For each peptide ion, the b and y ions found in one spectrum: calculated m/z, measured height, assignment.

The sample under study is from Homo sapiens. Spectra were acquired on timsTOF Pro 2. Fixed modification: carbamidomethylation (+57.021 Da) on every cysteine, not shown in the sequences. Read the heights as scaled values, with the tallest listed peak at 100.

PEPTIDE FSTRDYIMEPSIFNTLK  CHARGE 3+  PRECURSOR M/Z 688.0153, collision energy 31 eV
1179.608 ... 18% = y10 / 1143.514 ... 16% = b9 / 1048.567 ... 13% = y9 / 1014.471 ... 24% = b8 / 958.467 ... 13% = b16++
957.985 ... 16% = y16++ / 919.525 ... 45% = y8 / 914.469 ... 21% = y15++ / 883.431 ... 38% = b7 / 822.472 ... 27% = y7
770.347 ... 41% = b6 / 735.440 ... 18% = y6 / 622.356 ... 37% = y5 / 607.283 ... 27% = b5 / 590.308 ... 5% = y10++
572.261 ... 28% = b9++ / 524.787 ... 25% = y9++ / 507.739 ... 26% = b8++ / 475.287 ... 19% = y4 / 460.266 ... 100% = y8++
442.219 ... 26% = b7++ / 411.740 ... 28% = y7++

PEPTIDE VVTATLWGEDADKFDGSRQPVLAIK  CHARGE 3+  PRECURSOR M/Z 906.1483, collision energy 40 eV
1648.785 ... 4% = b15 / 1285.666 ... 43% = b24++ / 1259.651 ... 47% = y23++ / 1258.595 ... 5% = b12 / 1209.127 ... 30% = y22++
1193.605 ... 36% = b22++ / 1173.608 ... 27% = y21++ / 1123.084 ... 100% = y20++ / 1072.531 ... 33% = b10 / 1068.652 ... 24% = y10
1066.542 ... 39% = y19++ / 973.503 ... 65% = y18++ / 944.992 ... 26% = y17++ / 828.461 ... 23% = b8 / 822.957 ... 20% = y15++
787.438 ... 24% = y14++ / 771.440 ... 18% = b7 / 768.498 ... 4% = y7 / 729.925 ... 35% = y13++ / 640.439 ... 24% = y6
585.361 ... 31% = b6 / 534.830 ... 50% = y10++ / 472.277 ... 41% = b5 / 444.318 ... 35% = y4 / 371.229 ... 31% = b4
331.234 ... 16% = y3 / 300.192 ... 46% = b3 / 199.144 ... 32% = b2

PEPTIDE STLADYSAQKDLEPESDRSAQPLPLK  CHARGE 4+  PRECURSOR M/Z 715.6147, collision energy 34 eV
1279.640 ... 66% = y23++ / 1180.548 ... 67% = b11 / 1105.077 ... 67% = y20++ / 1061.561 ... 56% = y19++ / 1026.042 ... 77% = y18++
962.013 ... 43% = y17++ / 897.965 ... 93% = y16++ / 853.514 ... 76% = y8 / 840.452 ... 100% = y15++ / 783.910 ... 69% = y14++
719.388 ... 95% = y13++ / 606.341 ... 98% = y11++ / 567.386 ... 44% = y5 / 373.208 ... 61% = b4 / 357.250 ... 87% = y3
302.171 ... 80% = b3 / 260.197 ... 90% = y2

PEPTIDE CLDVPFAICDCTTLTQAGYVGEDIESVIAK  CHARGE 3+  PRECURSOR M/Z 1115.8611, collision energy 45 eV
1553.643 ... 63% = b13 / 1479.217 ... 58% = y27++ / 1450.742 ... 28% = y14 / 1429.683 ... 23% = y26++ / 1379.705 ... 17% = y13
1272.104 ... 51% = y23++ / 1215.562 ... 19% = y22++ / 1159.620 ... 39% = y11 / 1076.490 ... 43% = b9 / 1060.552 ... 61% = y10
1003.531 ... 50% = y9 / 998.018 ... 48% = y19++ / 916.460 ... 68% = b8 / 840.428 ... 100% = y16++ / 803.376 ... 58% = b7
759.461 ... 67% = y7 / 732.339 ... 59% = b6 / 585.270 ... 33% = b5 / 517.334 ... 67% = y5 / 488.217 ... 84% = b4
430.302 ... 70% = y4 / 389.149 ... 52% = b3

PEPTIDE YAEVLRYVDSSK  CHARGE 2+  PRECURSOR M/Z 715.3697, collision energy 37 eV
1283.627 ... 30% = b11 / 1266.669 ... 22% = y11 / 1196.595 ... 47% = b10 / 1195.632 ... 5% = y10 / 1109.563 ... 43% = b9
1066.589 ... 26% = y9 / 994.536 ... 28% = b8 / 967.521 ... 28% = y8 / 895.467 ... 19% = b7 / 854.437 ... 36% = y7
732.404 ... 38% = b6 / 698.336 ... 11% = y6 / 576.303 ... 20% = b5 / 535.272 ... 36% = y5 / 463.219 ... 47% = b4
436.204 ... 19% = y4 / 364.150 ... 44% = b3 / 321.177 ... 13% = y3 / 235.108 ... 52% = b2 / 234.145 ... 100% = y2

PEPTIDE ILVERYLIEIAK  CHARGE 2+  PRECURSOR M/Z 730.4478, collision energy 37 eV
1346.804 ... 38% = y11 / 1313.783 ... 41% = b11 / 1242.746 ... 56% = b10 / 1233.720 ... 26% = y10 / 1134.652 ... 24% = y9
1129.662 ... 56% = b9 / 1000.619 ... 70% = b8 / 887.535 ... 22% = b7 / 849.508 ... 28% = y7 / 774.451 ... 44% = b6
611.388 ... 5% = b5 / 573.361 ... 39% = y5 / 460.277 ... 100% = y4 / 455.286 ... 6% = b4 / 331.234 ... 22% = y3
326.244 ... 53% = b3 / 227.175 ... 66% = b2

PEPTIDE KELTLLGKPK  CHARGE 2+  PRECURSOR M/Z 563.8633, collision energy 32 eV
998.624 ... 47% = y9 / 883.561 ... 30% = b8 / 869.582 ... 63% = y8 / 756.498 ... 24% = y7 / 755.466 ... 31% = b7
698.445 ... 14% = b6 / 655.450 ... 17% = y6 / 585.361 ... 43% = b5 / 542.366 ... 70% = y5 / 472.277 ... 22% = b4
429.282 ... 100% = y4 / 372.261 ... 38% = y3 / 371.229 ... 50% = b3 / 244.166 ... 42% = y2